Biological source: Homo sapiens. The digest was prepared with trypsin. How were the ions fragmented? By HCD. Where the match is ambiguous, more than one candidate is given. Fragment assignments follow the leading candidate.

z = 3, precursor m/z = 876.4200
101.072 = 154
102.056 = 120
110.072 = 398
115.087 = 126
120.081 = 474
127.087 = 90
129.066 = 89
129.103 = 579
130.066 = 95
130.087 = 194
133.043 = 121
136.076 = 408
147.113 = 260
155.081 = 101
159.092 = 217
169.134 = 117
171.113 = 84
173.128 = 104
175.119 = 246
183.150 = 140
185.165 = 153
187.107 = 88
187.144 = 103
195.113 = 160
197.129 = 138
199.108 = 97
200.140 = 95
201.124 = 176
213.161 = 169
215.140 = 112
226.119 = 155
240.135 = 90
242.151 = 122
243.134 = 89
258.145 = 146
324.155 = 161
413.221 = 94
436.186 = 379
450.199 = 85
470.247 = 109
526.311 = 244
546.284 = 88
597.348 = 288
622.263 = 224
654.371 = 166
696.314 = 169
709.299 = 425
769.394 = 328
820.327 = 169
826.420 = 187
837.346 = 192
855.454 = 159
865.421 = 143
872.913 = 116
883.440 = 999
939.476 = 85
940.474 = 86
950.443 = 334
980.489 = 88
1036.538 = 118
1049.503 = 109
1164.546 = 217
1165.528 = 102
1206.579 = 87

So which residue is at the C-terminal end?
Lysine, written K.

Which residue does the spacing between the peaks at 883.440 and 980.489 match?
The spacing of 97.049 matches proline (P), whose residue mass is 97.053.

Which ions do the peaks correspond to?
y1: 147.113
y3: 436.186
y4: 622.263
y5: 709.299
y6: 837.346
y7: 950.443
y8: 1049.503
y9: 1164.546
y15²⁺: 872.913
b3: 413.221
b4: 526.311
b5: 597.348
b6: 654.371
b7: 769.394
b8: 826.420
b9: 883.440
b10: 980.489
b12: 1206.579
y1-H2O: 129.103
y1-NH3: 130.087
y2-H2O: 258.145
y2-NH3²⁺: 130.066
y6-NH3: 820.327
b9-H2O: 865.421
internal GP-CO: 127.087
internal AG: 129.066
internal GP: 155.081
internal SL-CO: 173.128
internal VL-CO: 185.165
internal PP: 195.113
internal SL: 201.124
internal VL: 213.161
internal QL: 242.151
internal PPE: 324.155
Imm-Q: 101.072
Imm-E: 102.056
Imm-C(cam): 133.043
Imm-W: 159.092

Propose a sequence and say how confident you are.
1) RQQLAGN[Deamidated]GGPPEGSLDVLQSWC[Carbamidomethyl]EK, secure

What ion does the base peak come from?
The signal at m/z 883.440 corresponds to b9, namely the first 9 residues (RQQLAGNGG), charge 1+.

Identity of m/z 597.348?
m/z 597.348 is labelled b5, which refers to the first 5 residues (RQQLA), charge 1+.

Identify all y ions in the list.
y1, y3, y4, y5, y6, y7, y8, y9 and y15.